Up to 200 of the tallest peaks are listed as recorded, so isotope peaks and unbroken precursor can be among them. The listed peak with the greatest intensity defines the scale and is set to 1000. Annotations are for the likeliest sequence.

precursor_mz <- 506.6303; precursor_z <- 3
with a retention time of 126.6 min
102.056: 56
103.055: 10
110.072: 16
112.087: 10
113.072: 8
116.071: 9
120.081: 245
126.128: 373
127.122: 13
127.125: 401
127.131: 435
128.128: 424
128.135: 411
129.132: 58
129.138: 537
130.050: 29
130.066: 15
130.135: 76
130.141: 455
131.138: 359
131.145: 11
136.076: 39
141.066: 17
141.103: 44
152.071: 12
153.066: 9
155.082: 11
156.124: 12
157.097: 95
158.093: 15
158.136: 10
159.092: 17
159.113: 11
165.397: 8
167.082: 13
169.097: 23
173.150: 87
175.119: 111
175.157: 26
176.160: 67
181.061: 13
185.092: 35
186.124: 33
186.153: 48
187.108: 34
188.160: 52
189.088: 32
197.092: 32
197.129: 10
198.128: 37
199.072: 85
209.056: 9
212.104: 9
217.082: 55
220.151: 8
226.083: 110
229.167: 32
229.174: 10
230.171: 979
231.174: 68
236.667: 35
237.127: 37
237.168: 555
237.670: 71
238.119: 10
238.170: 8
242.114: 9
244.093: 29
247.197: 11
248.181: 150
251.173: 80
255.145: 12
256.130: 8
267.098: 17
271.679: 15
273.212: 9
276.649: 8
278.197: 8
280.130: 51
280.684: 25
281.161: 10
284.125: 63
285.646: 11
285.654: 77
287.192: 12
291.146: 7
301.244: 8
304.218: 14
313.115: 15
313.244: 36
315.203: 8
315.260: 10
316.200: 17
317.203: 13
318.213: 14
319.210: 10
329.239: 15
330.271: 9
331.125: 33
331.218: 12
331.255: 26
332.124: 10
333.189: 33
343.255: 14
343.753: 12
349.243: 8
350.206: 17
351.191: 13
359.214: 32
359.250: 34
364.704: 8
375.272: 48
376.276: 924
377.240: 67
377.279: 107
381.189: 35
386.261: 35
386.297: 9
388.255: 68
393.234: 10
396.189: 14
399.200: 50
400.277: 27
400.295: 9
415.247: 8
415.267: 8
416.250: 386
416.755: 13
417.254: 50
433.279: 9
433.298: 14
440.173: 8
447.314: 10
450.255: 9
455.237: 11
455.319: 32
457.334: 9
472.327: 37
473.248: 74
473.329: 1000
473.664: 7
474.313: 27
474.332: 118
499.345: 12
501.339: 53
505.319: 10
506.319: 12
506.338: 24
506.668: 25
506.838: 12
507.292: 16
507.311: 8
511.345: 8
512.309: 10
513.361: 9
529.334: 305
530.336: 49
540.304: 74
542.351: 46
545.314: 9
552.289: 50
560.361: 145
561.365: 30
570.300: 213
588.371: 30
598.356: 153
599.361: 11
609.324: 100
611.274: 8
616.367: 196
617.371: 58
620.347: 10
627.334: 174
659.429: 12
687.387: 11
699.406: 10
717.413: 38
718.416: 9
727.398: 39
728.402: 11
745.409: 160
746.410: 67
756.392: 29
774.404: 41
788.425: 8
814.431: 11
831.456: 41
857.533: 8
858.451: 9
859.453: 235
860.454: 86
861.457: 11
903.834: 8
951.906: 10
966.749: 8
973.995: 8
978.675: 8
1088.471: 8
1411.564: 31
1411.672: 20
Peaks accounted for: 102.056 is imm E; 126.128 is tag reporter; 127.122 is tag reporter; 127.125 is tag reporter; 127.131 is tag reporter; 128.128 is tag reporter; 128.135 is tag reporter; 129.132 is tag reporter; 129.138 is tag reporter; 130.135 is tag reporter; 130.141 is tag reporter; 131.138 is tag reporter; 131.145 is tag reporter; 157.097 is int. SP-CO; 159.092 is imm W; 159.113 is int. VS-CO; 167.082 is int. SP-H2O; 169.097 is int. VS-H2O; 185.092 is int. SP; 187.108 is int. VS; 189.088 is int. SE-CO; 199.072 is int. SE-H2O; 217.082 is int. SE; 226.083 is int. EN-H2O; 230.171 is cleaved tag; 231.174 is cleaved tag isotope; 237.168 is y2 2+; 237.670 is y2 2+ isotope; 238.170 is y2 2+ 2nd isotope; 244.093 is int. EN; 271.679 is y3-H2O 2+; 280.684 is y3 2+; 313.115 is int. SEN-H2O; 331.125 is int. SEN; 359.250 is y1-NH3; 376.276 is y1; 377.279 is y1 isotope; 388.255 is a1; 416.250 is b1; 417.254 is b1 isotope; 455.319 is y2-H2O; 473.329 is y2; 474.332 is y2 isotope; 501.339 is a2; 529.334 is b2; 530.336 is b2 isotope; 542.351 is y3-H2O; 560.361 is y3; 561.365 is y3 isotope; 588.371 is a3; 598.356 is b3-H2O; 599.361 is b3-H2O isotope; 616.367 is b3; 617.371 is b3 isotope; 659.429 is y4; 717.413 is a4; 718.416 is a4 isotope; 727.398 is b4-H2O; 728.402 is b4-H2O isotope; 745.409 is b4; 746.410 is b4 isotope; 831.456 is a5; 859.453 is b5; 860.454 is b5 isotope; 861.457 is b5 2nd isotope
Sequence: (+229.16)-WISENVSPK(+229.16) (confident)
Matched intensity: 74%; Bonds covered: 8 of 8; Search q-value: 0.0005; Protein: Triosephosphate isomerase (EMIHUDRAFT_446527, R1BAE6); Location: 196-204; Measured neutral mass: 1516.869 Da; Order not shown by the fragments: none

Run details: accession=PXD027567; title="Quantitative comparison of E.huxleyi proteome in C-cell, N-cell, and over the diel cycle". Sample: Emiliania huxleyi. Enzyme: trypsin. These are HCD spectra acquired on Q Exactive HF.